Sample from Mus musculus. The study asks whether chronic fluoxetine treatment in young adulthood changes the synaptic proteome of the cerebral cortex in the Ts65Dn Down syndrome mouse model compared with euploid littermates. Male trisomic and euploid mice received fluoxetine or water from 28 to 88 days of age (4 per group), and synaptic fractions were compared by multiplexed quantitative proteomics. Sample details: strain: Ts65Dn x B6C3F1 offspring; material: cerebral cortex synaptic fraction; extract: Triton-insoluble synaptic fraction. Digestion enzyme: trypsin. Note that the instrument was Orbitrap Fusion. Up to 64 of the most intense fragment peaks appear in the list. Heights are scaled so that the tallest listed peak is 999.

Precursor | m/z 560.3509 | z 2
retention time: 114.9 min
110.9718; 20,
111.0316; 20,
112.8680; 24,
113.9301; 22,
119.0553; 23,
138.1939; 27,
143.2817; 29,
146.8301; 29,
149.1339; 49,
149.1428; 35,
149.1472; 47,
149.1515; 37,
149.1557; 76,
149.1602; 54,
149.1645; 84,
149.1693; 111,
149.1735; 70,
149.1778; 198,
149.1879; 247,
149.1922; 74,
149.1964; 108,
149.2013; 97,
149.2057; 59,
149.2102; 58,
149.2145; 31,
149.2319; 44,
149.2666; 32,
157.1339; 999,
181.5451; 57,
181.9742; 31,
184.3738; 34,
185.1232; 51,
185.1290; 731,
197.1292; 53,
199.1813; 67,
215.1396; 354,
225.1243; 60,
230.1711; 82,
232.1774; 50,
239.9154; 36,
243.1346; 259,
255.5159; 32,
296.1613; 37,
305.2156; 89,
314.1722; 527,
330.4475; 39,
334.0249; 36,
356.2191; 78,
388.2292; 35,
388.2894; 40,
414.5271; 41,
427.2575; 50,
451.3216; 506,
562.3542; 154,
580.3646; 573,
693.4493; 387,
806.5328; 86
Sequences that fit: {"AIELLEK[+304.2071]": "85%", "ALELLEK[+304.2071]": "5%", "AIEILEK[+304.2071]": "5%"}
Modified residues: a TMTpro tag on K7 | Formula: C45[13C]7H91N9[15N]2O15 | Theoretical neutral mass: 1118.6872 Da | Mass error: +0.1 ppm | Intensity explained: 67% | Bond coverage: 5 of 6 | Observed mass: 1118.687 Da | Stretches of unproven order: A1-I2
Identified fragments (first sequence): 451.3216 y1 +K[+304.2071]; 580.3646 y2 +E; 693.4493 y3 +L; 806.5328 y4 +L; 185.1290 b2 +AI; 314.1722 b3 +E; 427.2575 b4 +L; 562.3542 y2-18; 296.1613 b3-18; 157.1339 a2; 215.1396 internal IE-28; 225.1243 internal IE-18; 243.1346 internal IE; 356.2191 internal IEL; 305.2156 intact tag